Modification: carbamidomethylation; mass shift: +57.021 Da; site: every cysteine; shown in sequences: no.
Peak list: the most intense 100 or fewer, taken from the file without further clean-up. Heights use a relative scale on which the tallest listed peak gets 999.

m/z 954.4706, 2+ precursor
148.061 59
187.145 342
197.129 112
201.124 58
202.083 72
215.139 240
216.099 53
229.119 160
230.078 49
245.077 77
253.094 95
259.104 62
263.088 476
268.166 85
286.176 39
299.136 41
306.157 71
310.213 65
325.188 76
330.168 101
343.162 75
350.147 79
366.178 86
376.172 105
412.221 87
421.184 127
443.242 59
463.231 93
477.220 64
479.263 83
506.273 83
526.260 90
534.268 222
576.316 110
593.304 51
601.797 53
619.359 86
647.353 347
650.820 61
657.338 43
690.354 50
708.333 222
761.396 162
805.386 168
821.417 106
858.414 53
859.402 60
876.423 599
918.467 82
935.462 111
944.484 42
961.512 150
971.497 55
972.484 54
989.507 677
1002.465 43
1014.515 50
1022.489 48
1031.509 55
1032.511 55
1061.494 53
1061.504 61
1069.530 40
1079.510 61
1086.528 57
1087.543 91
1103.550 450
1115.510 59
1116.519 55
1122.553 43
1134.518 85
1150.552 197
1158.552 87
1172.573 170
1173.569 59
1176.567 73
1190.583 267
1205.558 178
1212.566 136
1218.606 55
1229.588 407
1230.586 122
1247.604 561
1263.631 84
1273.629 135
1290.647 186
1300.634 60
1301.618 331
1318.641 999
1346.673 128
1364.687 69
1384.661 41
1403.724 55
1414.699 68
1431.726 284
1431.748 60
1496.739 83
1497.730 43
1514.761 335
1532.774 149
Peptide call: APHDLINDINSGALTIDE, probability 0.99
PTMs: none | Measured neutral mass: 1906.927 Da
Marked peaks: 148.061 (y1), 263.088 (y2), 376.172 (y3), 477.220 (y4), 306.157 (b3), 421.184 (b4), 534.268 (b5), 647.353 (b6), 761.396 (b7), 876.423 (b8), 989.507 (b9), 1103.550 (b10), 1190.583 (b11), 1247.604 (b12), 1318.641 (b13), 1431.726 (b14), 1532.774 (b15), 245.077 (y2-18), 1014.515 (y10-18), 858.414 (b8-18), 859.402 (b8-17), 971.497 (b9-18), 972.484 (b9-17), 1086.528 (b10-17), 1172.573 (b11-18), 1229.588 (b12-18), 1300.634 (b13-18), 1301.618 (b13-17), 650.820 (b13-18^2+), 1414.699 (b14-17), 1514.761 (b15-18), 506.273 (a5), 619.359 (a6), 961.512 (a9), 1290.647 (a13), 1403.724 (a14), 187.145 (LT-28 internal), 197.129 (LT-18 internal), 201.124 (DL-28 internal), 202.083 (NS internal), 215.139 (LT internal), 216.099 (SGA internal), 229.119 (DL internal), 230.078 (ND internal), 253.094 (HD internal), 259.104 (NSG internal), 268.166 (ALT-18 internal), 286.176 (ALT internal), 330.168 (TID internal), 343.162 (IND internal), 350.147 (PHD internal), 366.178 (HDL internal), 463.231 (PHDL internal), 479.263 (HDLI internal), 576.316 (PHDLI internal), 690.354 (PHDLIN internal), 1173.569 (b11-18 M+1), 1230.586 (b12-18 M+1)

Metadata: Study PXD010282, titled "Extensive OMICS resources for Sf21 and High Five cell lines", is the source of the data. The study's record names Spodoptera frugiperda and Trichoplusia ni. Peptides were produced with trypsin as the protease. Fragment m/z values are singly charged equivalents where a charge could be assigned, and as recorded otherwise.